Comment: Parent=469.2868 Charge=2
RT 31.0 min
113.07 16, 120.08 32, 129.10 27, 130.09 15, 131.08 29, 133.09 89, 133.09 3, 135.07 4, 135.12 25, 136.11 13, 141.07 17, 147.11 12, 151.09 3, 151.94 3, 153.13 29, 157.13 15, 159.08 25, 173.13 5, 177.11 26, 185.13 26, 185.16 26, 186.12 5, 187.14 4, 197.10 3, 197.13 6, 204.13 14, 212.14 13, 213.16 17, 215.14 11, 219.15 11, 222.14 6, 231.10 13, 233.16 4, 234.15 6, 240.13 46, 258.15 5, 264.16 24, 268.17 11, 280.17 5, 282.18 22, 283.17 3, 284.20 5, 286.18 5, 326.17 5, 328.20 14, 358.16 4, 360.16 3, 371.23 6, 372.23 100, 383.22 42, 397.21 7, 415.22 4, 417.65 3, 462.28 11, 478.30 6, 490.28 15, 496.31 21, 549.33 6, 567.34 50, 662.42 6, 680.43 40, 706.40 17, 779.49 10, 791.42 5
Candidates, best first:
  GTVLALTEK[Label:13C(6)] (confident)
Elemental formula: C35[13C]6H74N10O14; Intensity explained: 42%; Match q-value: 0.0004; Protein: Thioredoxin domain-containing protein 5 (Txndc5, Q91W90); Protein positions: 307-315; Taxon: Mus musculus
Fragment annotation: {"153.13": "y1 +K[Label:13C(6)]", "282.18": "y2 +E", "383.22": "y3 +T", "496.31": "y4 +L", "567.34": "y5 +A", "680.43": "y6 +L", "779.49": "y7 +V", "159.08": "b2 +GT", "258.15": "b3 +V", "371.23": "b4 +L", "135.12": "y1-H2O", "136.11": "y1-NH3", "264.16": "y2-H2O", "478.30": "y4-H2O", "549.33": "y5-H2O", "662.42": "y6-H2O", "141.07": "b2-H2O", "240.13": "b3-H2O", "131.08": "a2", "268.17": "internal-ALT-H2O", "284.20": "internal-VLA", "286.18": "internal-ALT", "415.22": "internal-ALTE"}

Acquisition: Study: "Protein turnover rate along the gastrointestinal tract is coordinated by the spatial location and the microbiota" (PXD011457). This one is from Mus musculus. Sample conditions: treatment: germ-free. Proteins were cut into peptides with trypsin. Frag. method: HCD.